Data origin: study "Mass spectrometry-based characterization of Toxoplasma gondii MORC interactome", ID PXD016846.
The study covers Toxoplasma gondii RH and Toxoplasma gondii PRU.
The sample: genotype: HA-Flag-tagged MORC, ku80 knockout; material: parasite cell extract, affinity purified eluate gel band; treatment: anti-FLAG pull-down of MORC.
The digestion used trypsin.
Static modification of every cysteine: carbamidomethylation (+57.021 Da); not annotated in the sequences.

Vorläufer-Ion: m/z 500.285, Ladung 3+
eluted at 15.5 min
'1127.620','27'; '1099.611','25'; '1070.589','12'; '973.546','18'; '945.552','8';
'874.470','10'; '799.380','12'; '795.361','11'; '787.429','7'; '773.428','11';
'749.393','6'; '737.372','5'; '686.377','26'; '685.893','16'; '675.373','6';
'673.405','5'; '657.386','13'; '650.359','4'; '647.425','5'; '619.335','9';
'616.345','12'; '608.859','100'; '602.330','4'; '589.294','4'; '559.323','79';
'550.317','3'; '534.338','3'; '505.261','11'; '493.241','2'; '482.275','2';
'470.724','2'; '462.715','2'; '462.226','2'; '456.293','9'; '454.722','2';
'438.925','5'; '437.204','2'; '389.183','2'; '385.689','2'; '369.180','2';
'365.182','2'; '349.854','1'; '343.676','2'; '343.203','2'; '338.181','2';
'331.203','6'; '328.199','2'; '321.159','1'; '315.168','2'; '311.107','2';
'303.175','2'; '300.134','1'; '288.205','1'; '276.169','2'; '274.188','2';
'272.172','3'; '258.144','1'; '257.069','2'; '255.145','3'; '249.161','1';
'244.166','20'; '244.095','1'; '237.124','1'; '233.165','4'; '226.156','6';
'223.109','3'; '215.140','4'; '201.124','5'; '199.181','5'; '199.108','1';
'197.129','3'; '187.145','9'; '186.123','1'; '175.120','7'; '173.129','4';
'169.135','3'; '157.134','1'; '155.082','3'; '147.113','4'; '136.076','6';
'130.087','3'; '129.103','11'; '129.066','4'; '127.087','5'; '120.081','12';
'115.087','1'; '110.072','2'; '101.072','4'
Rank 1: GAGPVFRPVLSSSPK, probability 0.99
Chemical formula: C68H111N19O19
Monoisotopic mass: 1497.8304 Da
Intensity explained: 49%
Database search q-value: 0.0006
Taxon: Toxoplasma gondii
Annotation: y_1 at 147.113 | y_2 at 244.166 | y_3 at 331.203 | y_5 at 505.261 | y_10(2+) at 559.323 | y_11(2+) at 608.859 | y_12(2+) at 657.386 | y_13(2+) at 685.893 | b_2 at 129.066 | y_1-H2O at 129.103 | y_1-NH3 at 130.087 | y_2-H2O at 226.156 | y_10-H2O(2+) at 550.317 | b_13-H2O(2+) at 619.335 | a_2 at 101.072 | internal-GP-CO at 127.087 | internal-GP at 155.082 | internal-PV-CO at 169.135 | internal-LS-CO at 173.129 | internal-PV at 197.129 | internal-LS at 201.124 | F immonium at 120.081